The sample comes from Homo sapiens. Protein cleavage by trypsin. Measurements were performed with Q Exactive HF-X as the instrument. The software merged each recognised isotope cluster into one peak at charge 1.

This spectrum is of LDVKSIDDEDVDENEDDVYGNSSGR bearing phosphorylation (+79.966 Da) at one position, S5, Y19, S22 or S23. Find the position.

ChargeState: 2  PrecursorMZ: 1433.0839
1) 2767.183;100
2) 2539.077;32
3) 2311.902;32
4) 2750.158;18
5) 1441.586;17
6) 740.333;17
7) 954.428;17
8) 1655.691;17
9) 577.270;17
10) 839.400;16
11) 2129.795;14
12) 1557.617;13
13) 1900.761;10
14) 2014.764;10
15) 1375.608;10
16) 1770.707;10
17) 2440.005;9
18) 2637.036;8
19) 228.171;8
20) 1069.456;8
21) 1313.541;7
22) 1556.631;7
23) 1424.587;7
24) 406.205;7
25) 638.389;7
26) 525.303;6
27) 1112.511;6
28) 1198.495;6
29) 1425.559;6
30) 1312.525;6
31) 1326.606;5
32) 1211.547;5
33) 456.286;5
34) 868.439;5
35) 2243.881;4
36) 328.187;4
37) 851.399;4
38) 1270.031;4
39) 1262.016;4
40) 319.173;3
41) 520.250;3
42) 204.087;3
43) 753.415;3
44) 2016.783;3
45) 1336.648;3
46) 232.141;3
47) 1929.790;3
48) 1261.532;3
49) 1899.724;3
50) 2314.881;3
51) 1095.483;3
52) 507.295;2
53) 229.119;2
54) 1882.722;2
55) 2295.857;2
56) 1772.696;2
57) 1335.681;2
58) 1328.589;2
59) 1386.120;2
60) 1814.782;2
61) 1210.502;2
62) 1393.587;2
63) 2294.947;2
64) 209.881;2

It sits on S5: LDVKS[Phospho]IDDEDVDENEDDVYGNSSGR. y7 at 740.333, y9 at 954.428 and y13 at 1441.586 will fit S5 but will not fit Y19. S5 fits y7 at 740.333, y9 at 954.428 and y13 at 1441.586; the alternative, S22, fails to. The ions y7 at 740.333, y9 at 954.428 and y13 at 1441.586 fit S5 and not S23.

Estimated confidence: near certain, 99%
What each peak is: y2 at 232.141, y3 at 319.173, y4 at 406.205, y5 at 520.250, y6 at 577.270, y7 at 740.333, y8 at 839.400, y9 at 954.428, y10 at 1069.456, y11 at 1198.495, y12 at 1312.525, y13 at 1441.586, y14 at 1556.631, y15 at 1655.691, y16 at 1770.707, y17 at 1899.724, y18 at 2014.764, y19 at 2129.795, y23 at 2637.036, b2 at 229.119, b3 at 328.187, b4 at 456.286, b7 at 851.399, b10 at 1210.502, b12 at 1424.587, y17-NH3 at 1882.722, y21-H3PO4 at 2311.902, y22-H3PO4 at 2440.005, y23-H3PO4 at 2539.077, y23-H3PO4^2 at 1270.031, b5-H3PO4 at 525.303, b6-H3PO4 at 638.389, b7-H3PO4 at 753.415, b8-H3PO4 at 868.439, b10-H3PO4 at 1112.511, b12-H3PO4 at 1326.606, int VK at 228.171